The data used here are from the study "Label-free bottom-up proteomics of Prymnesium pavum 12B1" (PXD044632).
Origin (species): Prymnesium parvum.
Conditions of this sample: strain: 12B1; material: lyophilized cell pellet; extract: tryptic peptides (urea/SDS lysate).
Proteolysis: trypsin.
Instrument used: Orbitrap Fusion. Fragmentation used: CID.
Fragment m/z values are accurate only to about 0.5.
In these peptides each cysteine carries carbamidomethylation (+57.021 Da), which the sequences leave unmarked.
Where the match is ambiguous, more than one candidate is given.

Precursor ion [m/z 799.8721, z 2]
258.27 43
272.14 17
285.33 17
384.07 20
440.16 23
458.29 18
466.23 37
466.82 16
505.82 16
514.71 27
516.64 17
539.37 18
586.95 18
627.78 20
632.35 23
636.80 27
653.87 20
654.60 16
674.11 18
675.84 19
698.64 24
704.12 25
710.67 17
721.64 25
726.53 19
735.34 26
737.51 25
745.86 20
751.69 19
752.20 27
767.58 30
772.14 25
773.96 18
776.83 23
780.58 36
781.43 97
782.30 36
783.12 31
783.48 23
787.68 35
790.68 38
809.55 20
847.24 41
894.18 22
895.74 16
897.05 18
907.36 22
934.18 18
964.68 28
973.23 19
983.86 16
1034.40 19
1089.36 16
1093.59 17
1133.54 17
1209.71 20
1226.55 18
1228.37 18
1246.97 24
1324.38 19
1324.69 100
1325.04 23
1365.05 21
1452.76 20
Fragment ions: 1324.69 is b(12) | 258.27 is y(2)-17 | 790.68 is precursor-18(2+) | 780.58 is y(6) | 1209.71 is b(11) | 1452.76 is b(13) | 272.14 is a(3) | 895.74 is y(7)
Rank 1: VAEAFGEDRYADQK
Confidence: highly likely
Lower-ranked matches: none
PTMs: none
Chemical formula: C69H103N19O25
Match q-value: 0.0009
Protein: J domain-containing protein (AB1Y20_019607, A0AB34JWD4)
Protein's organism: Prymnesium parvum